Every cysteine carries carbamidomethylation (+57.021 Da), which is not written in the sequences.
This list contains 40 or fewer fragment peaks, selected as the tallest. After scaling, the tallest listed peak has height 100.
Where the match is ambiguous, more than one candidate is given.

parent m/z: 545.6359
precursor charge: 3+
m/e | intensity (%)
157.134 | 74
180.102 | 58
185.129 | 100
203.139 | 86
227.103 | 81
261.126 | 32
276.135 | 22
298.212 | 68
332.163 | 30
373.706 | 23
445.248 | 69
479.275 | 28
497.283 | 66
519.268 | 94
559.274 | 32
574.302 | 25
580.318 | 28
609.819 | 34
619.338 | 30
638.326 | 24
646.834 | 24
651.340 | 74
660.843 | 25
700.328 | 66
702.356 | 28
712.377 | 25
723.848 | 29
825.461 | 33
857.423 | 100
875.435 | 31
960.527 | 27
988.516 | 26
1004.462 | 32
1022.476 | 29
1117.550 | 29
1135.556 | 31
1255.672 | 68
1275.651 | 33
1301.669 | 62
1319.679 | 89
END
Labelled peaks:
y2 203.139
b2 185.129
b3 298.212
b4 445.248
b10 2+ 574.302
b11 2+ 609.819
b12 1319.679
b12-CH4SO 1255.672
b12-H2O 1301.669
b12-H2O 2+ 651.340
a2 157.134
int. ALM[Oxidation] 332.163
int. PRAAT 497.283
Best hit: LALM[Oxidation]YNTPRAATIIA [almost certain, 99%]
Chemical formula: C73H123N19O21S
Monoisotopic mass: 1633.8862 Da
Mass error: -0.2 ppm
Bonds covered: 7 of 14
From protein: cAMP-dependent protein kinase type II-alpha regulatory subunit (Prkar2a, P12367)
Protein positions: 206-220
Taxon: Mus musculus
Measured neutral mass: 1633.886 Da
Residues the ladder does not order: L1-A2, Y5-A10, I14-A15

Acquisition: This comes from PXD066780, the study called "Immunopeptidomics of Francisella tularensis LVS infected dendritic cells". Keep in mind that nobody digested this sample with a protease before measuring it. Instrument used: Q Exactive.